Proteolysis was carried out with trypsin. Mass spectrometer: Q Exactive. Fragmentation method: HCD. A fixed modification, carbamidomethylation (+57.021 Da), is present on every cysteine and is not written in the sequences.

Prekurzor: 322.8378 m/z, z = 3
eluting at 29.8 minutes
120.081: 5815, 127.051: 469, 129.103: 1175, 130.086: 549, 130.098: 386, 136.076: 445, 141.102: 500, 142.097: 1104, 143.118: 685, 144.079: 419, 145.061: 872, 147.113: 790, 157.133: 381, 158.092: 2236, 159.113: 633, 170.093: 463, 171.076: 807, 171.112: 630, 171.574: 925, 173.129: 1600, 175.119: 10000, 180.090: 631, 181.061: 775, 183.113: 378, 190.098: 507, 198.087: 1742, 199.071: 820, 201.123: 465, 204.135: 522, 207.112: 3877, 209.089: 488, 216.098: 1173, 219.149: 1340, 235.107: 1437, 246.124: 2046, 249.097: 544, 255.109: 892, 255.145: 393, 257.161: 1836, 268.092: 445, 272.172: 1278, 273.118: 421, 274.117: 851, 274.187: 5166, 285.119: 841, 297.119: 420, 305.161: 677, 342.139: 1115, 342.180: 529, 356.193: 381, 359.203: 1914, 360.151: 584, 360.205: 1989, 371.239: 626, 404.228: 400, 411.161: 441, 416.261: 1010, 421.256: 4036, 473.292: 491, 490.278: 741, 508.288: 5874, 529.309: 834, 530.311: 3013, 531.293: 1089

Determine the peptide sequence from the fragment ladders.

Charge 3+ and m/z 322.8378 put the neutral mass of the precursor at 965.492 Da.

y series, C-terminal end first, starting from the mass of water plus a proton (19.018):
y1 175.119: +156.101 = R
y2 274.187: +99.068 = V
y3 421.256: +147.069 = F
y4 508.288: +87.032 = S
Spacing between the final y ion and MH+: 458.21 = a stretch that the mass alone does not identify

The b-ion series, read from the N-terminus, with a start of 1.007 (one proton):
b2 145.061: +144.054 = a mass that would fit G + S
b3 273.118: +128.057 = Q
b4 360.151: +87.033 = S

Between the cleavages of b 360.151 and y 508.288, by the precursor mass: 99.07 = V

Together the steps give [144.054 Da]QSVSFVR, with each open stretch written as its mass.

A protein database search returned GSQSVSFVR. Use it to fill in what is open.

- GS: calculated 144.053, observed 144.054
Its calculated mass is 965.493 Da, and the precursor gives 965.492.

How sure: confident
Assignments: immonium F (120.081), b(2)-H2O (127.051), b(2) (145.061), y(1)-NH3 (158.092), y(1) (175.119), int(SQ-H2O) (198.087), int(SF-CO) (207.112), int(SQ) (216.098), int(SF) (235.107), b(3)-H2O (255.109), y(2)-NH3 (257.161), b(3) (273.118), y(2) (274.187), b(4)-H2O (342.139), b(4) (360.151), y(3)-NH3 (404.228), y(3) (421.256), y(4)-H2O (490.278), y(4) (508.288)